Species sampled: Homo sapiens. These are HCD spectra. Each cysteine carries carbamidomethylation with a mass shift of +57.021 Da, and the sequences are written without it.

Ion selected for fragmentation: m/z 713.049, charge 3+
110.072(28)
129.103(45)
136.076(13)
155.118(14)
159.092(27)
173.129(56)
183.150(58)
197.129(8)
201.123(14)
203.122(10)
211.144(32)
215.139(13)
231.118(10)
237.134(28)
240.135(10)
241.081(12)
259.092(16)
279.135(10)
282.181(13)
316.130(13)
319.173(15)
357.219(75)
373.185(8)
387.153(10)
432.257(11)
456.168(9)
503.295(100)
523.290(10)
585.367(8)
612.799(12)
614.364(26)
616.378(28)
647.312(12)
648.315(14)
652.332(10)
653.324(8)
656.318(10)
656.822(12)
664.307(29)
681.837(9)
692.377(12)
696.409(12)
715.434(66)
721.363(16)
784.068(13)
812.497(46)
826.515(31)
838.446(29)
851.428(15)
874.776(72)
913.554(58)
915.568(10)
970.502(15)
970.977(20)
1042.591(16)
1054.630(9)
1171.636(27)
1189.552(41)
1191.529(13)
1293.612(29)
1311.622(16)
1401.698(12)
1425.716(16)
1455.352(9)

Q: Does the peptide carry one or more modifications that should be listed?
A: No, there is none to report.

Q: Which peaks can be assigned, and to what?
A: [(159.09, "W immonium"), (282.18, "PIA internal"), (316.13, "b2"), (319.17, "y3"), (357.22, "y7²⁺"), (387.15, "QEE internal"), (432.26, "y4"), (503.30, "y5"), (523.29, "PSPIQ internal"), (612.80, "b10²⁺"), (616.38, "y6"), (647.31, "b11-H2O²⁺"), (652.33, "PSPIQE internal"), (656.32, "b11²⁺"), (656.82, "b11²⁺+i"), (696.41, "y7-NH3"), (826.52, "y8"), (838.45, "b7"), (913.55, "y9"), (1042.59, "y10"), (1171.64, "y11"), (1293.61, "b11-H2O"), (1311.62, "b11")]

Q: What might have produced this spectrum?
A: WEKPSPIQEESIPIALSGR (confident)

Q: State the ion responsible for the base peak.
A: m/z 503.295 is assigned as y5, that is, the last 5 residues (ALSGR), charge 1+.